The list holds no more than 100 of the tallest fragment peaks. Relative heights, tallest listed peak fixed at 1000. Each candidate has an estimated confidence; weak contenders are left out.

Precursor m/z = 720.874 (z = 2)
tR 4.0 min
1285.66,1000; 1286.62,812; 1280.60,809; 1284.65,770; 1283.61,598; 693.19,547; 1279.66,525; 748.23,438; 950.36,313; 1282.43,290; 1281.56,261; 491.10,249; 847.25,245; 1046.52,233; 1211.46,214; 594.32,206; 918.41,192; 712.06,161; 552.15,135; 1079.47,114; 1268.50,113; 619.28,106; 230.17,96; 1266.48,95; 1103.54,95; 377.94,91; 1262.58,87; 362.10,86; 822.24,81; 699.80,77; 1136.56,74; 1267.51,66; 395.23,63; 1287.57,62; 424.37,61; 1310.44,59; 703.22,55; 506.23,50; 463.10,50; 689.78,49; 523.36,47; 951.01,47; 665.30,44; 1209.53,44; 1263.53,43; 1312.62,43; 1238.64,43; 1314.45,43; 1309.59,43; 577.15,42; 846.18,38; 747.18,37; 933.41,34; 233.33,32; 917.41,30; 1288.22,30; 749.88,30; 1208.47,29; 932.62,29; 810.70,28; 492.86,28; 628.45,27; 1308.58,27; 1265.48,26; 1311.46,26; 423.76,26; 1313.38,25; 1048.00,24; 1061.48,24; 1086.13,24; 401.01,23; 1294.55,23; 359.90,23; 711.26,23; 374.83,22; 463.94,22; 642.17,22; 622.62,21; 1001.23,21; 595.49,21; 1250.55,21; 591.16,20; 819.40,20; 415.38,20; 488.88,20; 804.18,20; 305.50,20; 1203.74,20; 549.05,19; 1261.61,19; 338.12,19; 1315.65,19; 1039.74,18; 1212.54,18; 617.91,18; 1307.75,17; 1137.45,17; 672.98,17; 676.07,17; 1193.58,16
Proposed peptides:
- [iTRAQ8plex]-GEQEVAQGYR (99%)
Calculated mass: 1439.7312 Da
Neutral mass: 1439.733 Da
Order not fixed by the main ion series: none
Ions assigned: 693.19: y6, 748.23: b4, 950.36: y8, 491.10: b2, 847.25: b5, 1046.52: b7, 594.32: y5, 918.41: b6, 712.06: parent-H2O²⁺, 1079.47: y9, 619.28: b3, 1266.48: b9, 1103.54: b8, 362.10: b1, 822.24: y7, 1267.51: b9 isotope, 395.23: y3, 506.23: y4-NH3, 463.10: a2, 523.36: y4, 577.15: y5-NH3, 933.41: y8-NH3, 1061.48: y9-H2O, 595.49: y5 isotope, 591.16: a3, 819.40: a5, 338.12: y2

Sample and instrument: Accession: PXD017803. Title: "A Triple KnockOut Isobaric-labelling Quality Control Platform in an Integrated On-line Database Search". Sample from Saccharomyces cerevisiae. Peptides were generated by digestion with trypsin. Fragmentation: CID. Fragment tolerance: 0.5 m/z.